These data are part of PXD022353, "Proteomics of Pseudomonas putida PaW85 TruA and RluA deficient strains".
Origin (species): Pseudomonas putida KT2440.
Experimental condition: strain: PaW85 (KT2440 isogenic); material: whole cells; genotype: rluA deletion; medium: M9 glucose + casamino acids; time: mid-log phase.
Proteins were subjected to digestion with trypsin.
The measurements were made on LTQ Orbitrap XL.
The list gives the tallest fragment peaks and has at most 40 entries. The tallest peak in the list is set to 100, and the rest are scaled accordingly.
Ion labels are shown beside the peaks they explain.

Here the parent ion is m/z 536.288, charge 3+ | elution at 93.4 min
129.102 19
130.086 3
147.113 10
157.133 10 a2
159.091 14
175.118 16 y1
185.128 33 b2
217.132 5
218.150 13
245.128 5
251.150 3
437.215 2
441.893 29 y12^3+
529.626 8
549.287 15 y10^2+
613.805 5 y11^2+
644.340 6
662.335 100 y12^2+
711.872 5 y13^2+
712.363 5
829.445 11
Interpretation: LAVPEGEGLRPTPDR
Estimated confidence: 90%
Monoisotopic mass: 1605.8475 Da | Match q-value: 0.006 | Species: Pseudomonas putida | Measured neutral mass: 1605.842 Da | Order taken from the database: L1-A2, G6-D14